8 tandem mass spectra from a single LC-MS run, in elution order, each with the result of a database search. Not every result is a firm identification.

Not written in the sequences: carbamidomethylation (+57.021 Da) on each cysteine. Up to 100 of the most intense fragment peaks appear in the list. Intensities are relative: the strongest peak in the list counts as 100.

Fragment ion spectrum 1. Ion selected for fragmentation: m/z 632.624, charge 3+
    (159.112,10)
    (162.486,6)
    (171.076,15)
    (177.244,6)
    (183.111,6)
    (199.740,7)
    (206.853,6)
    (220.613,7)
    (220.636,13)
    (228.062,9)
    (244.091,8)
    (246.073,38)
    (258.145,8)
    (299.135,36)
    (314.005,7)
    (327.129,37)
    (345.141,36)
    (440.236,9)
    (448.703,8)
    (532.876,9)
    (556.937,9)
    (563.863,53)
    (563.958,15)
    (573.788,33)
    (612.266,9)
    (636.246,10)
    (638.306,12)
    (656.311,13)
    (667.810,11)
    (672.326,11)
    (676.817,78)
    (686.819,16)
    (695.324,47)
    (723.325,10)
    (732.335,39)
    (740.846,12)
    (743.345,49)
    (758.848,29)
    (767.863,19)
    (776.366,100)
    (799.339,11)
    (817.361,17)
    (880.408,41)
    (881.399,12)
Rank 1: (+43.01)-DSVAQGTTNVHSSEHAGR
How sure: fairly confident, 90%
Peak assignments: b2-H2O (228.06), b2 (246.07), internal SVA (258.15), b3-H2O (327.13), b3 (345.14), y4 (440.24), b12-NH3++ (612.27), y6-H2O (638.31), y6 (656.31), y13-H2O++ (667.81), y13++ (676.82), y14-NH3++ (732.34), y14++ (740.85), y7 (743.35), y15-NH3++ (767.86), y15++ (776.37), y8 (880.41)

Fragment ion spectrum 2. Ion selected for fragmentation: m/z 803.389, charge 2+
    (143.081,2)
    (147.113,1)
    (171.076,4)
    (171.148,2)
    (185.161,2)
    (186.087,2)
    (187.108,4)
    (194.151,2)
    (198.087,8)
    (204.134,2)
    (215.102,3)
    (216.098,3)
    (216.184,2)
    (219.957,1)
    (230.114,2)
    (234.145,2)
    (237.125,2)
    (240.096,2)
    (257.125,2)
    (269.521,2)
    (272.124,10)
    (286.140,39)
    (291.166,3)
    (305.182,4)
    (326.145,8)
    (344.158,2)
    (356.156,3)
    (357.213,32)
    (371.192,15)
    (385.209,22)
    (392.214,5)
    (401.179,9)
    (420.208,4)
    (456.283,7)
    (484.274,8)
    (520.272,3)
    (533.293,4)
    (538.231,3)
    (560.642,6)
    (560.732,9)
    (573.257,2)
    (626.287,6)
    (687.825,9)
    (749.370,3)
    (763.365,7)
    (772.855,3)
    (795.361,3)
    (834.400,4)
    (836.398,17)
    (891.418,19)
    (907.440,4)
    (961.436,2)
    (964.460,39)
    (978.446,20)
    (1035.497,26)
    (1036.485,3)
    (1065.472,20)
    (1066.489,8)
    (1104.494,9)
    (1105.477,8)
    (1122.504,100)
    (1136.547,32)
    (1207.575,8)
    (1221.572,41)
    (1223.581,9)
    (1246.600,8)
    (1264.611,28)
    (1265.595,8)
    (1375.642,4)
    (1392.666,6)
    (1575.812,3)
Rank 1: IGDVVGSSGANQ(+0.98)QTSGK
How sure: tentative, 55%
Lower-ranked matches: IGDVVGSSGAN(+0.98)QQTSGK (tentative, 40%)
The fragments leave the site open.
Peak assignments (best match): y1 (147.11), internal AN (186.09), y2-NH3 (187.11), internal SGA-H2O (198.09), y2 (204.13), internal DV (215.10), internal SGA (216.10), internal QT (230.11), internal GDV (272.12), b3 (286.14), y3 (291.17), a4 (357.21), internal GDVV (371.19), b4 (385.21), y4 (392.21), a5 (456.28), b5 (484.27), y5 (520.27), y7 (763.37), y8 (834.40), y9 (891.42), y10 (978.45), y11 (1065.47), y12-H2O (1104.49), y12-NH3 (1105.48), y12 (1122.50), y13 (1221.57)

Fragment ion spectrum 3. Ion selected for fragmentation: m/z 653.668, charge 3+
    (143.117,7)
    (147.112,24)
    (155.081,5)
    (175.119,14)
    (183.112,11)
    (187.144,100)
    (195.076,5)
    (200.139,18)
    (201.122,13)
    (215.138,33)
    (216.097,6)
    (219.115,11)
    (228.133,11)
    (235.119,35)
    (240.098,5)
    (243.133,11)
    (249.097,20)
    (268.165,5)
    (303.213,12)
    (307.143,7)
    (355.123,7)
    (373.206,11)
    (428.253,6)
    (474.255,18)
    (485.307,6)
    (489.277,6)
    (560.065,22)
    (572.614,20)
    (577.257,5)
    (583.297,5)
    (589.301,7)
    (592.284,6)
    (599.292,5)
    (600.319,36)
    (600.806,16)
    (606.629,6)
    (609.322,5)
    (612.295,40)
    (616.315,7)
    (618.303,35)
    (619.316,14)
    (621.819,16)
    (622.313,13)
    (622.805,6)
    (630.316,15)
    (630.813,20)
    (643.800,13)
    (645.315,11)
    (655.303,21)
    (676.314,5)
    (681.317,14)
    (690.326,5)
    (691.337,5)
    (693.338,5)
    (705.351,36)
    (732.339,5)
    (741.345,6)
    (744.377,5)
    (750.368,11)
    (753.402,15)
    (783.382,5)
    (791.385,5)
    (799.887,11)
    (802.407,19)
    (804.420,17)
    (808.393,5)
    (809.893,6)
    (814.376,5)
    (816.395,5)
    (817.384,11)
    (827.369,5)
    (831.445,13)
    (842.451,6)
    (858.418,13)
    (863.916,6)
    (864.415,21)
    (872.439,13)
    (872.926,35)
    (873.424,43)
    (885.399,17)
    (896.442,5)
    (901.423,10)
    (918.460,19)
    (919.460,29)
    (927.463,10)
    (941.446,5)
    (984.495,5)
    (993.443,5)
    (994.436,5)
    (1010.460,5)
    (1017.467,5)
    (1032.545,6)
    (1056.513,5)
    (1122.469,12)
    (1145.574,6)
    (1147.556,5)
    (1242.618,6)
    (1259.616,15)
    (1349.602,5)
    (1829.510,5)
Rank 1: TIEQN(+0.98)INNLNVSEADRK
How sure: leaning, 65%
Lower-ranked matches: TIEQNIN(+0.98)NLNVSEADRK (doubtful, 10%); TIEQNINNLNVSEADRK isolated at M+1 (doubtful, 5%); TIEQ(+0.98)NINNLNVSEADRK (doubtful, 5%)
Peak assignments (best match): y1 (147.11), a2 (187.14), b2 (215.14), y2 (303.21), y4 (489.28), y11++ (630.32), y11++ isotope (630.81), y6 (705.35), y13++ (744.38), y14-NH3++ (799.89), y7 (804.42), y14++ (808.39), y15-H2O++ (863.92), y15-NH3++ (864.42), y15++ (872.93), y15++ isotope (873.42), y8-NH3 (901.42), y8 (918.46), y10 (1145.57), y11-NH3 (1242.62), y11 (1259.62)

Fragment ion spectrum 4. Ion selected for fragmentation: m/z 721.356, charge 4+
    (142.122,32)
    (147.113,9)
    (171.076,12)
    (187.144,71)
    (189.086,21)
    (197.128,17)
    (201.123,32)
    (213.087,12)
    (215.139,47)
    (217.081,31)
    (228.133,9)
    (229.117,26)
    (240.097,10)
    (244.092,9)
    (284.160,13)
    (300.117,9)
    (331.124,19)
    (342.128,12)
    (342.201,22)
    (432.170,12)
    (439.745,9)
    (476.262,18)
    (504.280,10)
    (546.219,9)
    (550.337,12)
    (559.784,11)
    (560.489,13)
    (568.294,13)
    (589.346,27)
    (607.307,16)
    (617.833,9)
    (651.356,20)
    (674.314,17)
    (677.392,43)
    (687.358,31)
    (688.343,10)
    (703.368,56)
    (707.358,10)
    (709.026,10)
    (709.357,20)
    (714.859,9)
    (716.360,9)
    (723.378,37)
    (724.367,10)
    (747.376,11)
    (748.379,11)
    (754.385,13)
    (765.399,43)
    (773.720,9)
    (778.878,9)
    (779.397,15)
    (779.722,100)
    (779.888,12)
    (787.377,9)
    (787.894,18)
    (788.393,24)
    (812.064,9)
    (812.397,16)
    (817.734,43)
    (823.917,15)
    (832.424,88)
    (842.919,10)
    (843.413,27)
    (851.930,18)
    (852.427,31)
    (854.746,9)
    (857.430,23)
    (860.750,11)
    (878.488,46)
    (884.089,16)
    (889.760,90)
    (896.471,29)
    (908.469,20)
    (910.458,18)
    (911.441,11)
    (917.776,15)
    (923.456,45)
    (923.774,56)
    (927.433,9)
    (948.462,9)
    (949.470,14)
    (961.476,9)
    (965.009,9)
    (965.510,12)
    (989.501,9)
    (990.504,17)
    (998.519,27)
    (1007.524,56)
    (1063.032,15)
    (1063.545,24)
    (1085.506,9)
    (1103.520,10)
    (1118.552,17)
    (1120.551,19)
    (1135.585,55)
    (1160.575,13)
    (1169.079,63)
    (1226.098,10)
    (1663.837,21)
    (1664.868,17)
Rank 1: ITSENPDEGFKPSSGTVQELNFRSNK isolated at M+1
How sure: fairly confident, 90%
Peak assignments: y1 (147.11), internal TS-H2O (171.08), a2 (187.14), internal TS (189.09), b2-H2O (197.13), internal TV (201.12), internal PD (213.09), b2 (215.14), internal SE (217.08), internal VQ (228.13), internal EN (244.09), b3-H2O (284.16), internal SEN (331.12), internal PDE (342.13), internal TSEN (432.17), y7++ (439.75), internal PDEGF (546.22), y9-NH3++ (559.78), y9++ (568.29), y10++ (617.83), y5 (651.36), internal PDEGFK (674.31), y19+++ (709.03), y19+++ isotope (709.36), y20+++ (747.38), y6-NH3 (748.38), y6 (765.40), y21+++ (779.72), y22+++ (817.73), y15-NH3++ (823.92), y15++ (832.42), y23+++ (860.75), y7 (878.49), y24+++ (889.76), y16++ (896.47), y8-NH3 (990.50), y18++ (998.52), y8 (1007.52), y19++ (1063.03), y9-NH3 (1118.55), y20++ (1120.55), y9 (1135.59), y21++ (1169.08), y22++ (1226.10), y15 (1663.84)

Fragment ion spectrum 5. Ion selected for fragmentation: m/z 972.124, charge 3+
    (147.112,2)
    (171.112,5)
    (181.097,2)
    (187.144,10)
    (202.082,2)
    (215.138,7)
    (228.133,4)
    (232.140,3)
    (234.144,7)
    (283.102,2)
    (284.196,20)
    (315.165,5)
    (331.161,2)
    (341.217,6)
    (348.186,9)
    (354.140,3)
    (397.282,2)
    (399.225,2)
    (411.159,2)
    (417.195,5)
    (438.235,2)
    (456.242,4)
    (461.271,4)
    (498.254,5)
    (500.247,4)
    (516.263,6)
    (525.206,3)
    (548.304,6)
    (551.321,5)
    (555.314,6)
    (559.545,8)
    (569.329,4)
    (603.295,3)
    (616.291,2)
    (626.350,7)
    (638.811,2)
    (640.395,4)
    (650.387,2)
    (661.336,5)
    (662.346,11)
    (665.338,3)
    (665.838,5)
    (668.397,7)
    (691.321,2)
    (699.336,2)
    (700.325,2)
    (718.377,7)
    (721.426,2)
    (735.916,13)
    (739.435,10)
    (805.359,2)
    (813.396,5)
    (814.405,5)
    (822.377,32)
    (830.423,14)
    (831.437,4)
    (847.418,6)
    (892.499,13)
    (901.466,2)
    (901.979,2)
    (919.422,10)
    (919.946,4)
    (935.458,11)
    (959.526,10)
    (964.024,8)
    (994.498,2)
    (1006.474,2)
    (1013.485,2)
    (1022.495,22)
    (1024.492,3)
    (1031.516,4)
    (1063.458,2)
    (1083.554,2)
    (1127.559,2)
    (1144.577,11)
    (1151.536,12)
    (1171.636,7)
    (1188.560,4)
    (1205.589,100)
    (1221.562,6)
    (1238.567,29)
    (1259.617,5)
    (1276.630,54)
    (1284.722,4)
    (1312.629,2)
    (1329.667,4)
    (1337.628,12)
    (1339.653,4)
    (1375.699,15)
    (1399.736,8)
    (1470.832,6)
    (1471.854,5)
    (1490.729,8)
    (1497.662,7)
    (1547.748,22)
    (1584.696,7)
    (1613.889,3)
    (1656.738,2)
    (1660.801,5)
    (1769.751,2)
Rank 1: TLSDVSNISNINASCVSESICNSLNSK isolated at M+1
How sure: fairly confident, 90%
Peak assignments: y1 (147.11), a2 (187.14), b2 (215.14), y2 (234.14), internal SNI (315.17), y3-NH3 (331.16), y3 (348.19), b4 (417.20), y4 (461.27), b5-H2O (498.25), b5 (516.26), y5 (548.30), b6 (603.30), y6 (662.35), b7-H2O (699.34), y7-NH3 (805.36), b8-NH3 (813.40), b8-NH3 isotope (814.41), y7 (822.38), b8 (830.42), y8 (935.46), b10-H2O (1013.49), y9 (1022.50), b11-NH3 (1127.56), b11 (1144.58), y10 (1151.54), y11 (1238.57), b13-NH3 (1312.63), b13 (1329.67), y12 (1337.63), y13 (1497.66), y14 (1584.70), y16 (1769.75)
Another precursor seems to contribute: GLLLGDVAPNFEANTTVGR, charge 2, m/z 972.51; its peaks: b2 (171.11), y2 (232.14), b3 (284.20), b4 (397.28), b6 (569.33), b7 (668.40), y7 (718.38), b8 (739.44), y9 (994.50), y11 (1205.59), y12 (1276.63), y13 (1375.70), y14 (1490.73), y15 (1547.75)

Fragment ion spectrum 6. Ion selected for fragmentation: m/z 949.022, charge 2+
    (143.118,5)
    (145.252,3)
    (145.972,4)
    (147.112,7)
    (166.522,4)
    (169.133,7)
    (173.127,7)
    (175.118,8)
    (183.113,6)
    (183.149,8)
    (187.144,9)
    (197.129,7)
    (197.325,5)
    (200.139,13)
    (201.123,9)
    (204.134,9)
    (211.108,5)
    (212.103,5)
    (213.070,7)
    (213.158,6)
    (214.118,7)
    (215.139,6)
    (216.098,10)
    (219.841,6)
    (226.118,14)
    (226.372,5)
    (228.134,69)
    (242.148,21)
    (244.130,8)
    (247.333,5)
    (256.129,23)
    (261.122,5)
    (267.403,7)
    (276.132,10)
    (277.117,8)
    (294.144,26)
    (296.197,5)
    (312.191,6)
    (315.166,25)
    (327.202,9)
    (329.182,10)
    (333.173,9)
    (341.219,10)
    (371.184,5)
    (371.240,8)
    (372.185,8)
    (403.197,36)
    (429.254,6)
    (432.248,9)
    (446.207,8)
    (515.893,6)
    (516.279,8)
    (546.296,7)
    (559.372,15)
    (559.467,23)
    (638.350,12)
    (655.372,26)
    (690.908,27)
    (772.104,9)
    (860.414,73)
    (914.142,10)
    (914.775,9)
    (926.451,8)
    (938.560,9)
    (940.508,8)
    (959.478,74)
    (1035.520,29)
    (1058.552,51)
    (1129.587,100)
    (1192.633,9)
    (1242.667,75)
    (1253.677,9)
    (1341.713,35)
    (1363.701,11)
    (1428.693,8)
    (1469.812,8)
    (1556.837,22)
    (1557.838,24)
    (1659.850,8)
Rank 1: INISQVIAVVGQQ(+0.98)NVEGK
How sure: tentative, 50%
Lower-ranked matches: INISQVIAVVGQ(+0.98)QNVEGK (doubtful, 35%); INISQVIAVVGQQN(+0.98)VEGK (doubtful, 15%)
The fragments leave the site open.
Peak assignments (best match): y1 (147.11), internal IS-CO (173.13), internal IS-H2O (183.11), a2 (200.14), internal IS (201.12), y2 (204.13), b2-NH3 (211.11), internal VI (213.16), internal NV (214.12), internal SQ (216.10), b2 (228.13), y3-H2O (315.17), internal AVVG (327.20), internal ISQ (329.18), y3 (333.17), b3 (341.22), y4 (432.25), y5 (546.30), b6-NH3 (638.35), b6 (655.37), y8 (860.41), b9 (938.56), p-NH3++ (940.51), y9 (959.48), y10 (1058.55), y11 (1129.59), y12 (1242.67), y13 (1341.71), y14 (1469.81), y15 (1556.84), y15 isotope (1557.84)

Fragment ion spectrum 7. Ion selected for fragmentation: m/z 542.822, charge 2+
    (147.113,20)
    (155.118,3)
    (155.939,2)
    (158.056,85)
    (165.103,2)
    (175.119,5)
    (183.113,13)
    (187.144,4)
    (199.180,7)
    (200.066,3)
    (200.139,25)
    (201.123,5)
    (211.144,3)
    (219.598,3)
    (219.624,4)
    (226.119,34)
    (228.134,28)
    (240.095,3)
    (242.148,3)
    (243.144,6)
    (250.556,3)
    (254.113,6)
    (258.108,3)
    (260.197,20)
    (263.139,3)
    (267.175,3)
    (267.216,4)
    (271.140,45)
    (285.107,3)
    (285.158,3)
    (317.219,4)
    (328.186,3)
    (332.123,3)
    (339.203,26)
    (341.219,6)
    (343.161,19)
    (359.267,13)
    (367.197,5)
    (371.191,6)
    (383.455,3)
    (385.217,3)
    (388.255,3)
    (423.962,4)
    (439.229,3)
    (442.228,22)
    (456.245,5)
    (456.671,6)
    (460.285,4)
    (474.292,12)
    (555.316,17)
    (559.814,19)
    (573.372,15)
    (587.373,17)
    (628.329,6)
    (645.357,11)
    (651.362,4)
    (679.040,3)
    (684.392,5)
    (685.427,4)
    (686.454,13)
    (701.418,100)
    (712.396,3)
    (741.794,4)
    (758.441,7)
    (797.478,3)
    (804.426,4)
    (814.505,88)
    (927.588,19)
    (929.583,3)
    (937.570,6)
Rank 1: (+43.01)-NLLNLDVIK
How sure: confident, 99%
Peak assignments: y1 (147.11), b1 (158.06), internal LN-CO (200.14), internal LN (228.13), a2 (243.14), b2-NH3 (254.11), y2 (260.20), b2 (271.14), internal LDV (328.19), internal LLN (341.22), internal NLD (343.16), y3 (359.27), b3-NH3 (367.20), internal NLDV (442.23), internal LNLD (456.25), y4 (474.29), y5 (587.37), y6-NH3 (684.39), y6 (701.42), y7-NH3 (797.48), y7 (814.51), y8 (927.59)

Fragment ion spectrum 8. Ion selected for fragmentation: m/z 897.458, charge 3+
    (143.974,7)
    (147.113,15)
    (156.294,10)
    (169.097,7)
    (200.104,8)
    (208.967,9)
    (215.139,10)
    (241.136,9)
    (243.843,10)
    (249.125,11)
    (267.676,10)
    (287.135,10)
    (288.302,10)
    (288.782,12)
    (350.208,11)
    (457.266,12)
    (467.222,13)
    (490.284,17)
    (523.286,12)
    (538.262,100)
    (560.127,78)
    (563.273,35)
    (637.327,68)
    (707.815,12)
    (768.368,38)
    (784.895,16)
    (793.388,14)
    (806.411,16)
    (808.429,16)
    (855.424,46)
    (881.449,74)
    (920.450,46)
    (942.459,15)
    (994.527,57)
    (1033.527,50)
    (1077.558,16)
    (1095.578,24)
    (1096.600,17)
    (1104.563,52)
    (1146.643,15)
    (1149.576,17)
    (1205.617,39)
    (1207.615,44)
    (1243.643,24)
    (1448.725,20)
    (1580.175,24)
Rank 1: NERPDGVLLTFGGQTALNCGVELTK isolated at M+1
How sure: fairly confident, 90%
Peak assignments: y1 (147.11), internal LT (215.14), b4++ (249.13), internal GQT (287.14), y4 (490.28), b7 (768.37), b15-NH3++ (784.90), b15++ (793.39), y7 (806.41), b8 (881.45), y8 (920.45), b9 (994.53), y9 (1033.53), b10-H2O (1077.56), b10 (1095.58), y10 (1104.56), y11 (1205.62)

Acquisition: Sample organism: Homo sapiens. The sample: strain: NB4; material: cells; medium: RPMI-1640; method: label-free nanoLC-MS/MS, Q Exactive, Top10 HCD. The proteins were cleaved with trypsin. The experiment used HCD for fragmentation.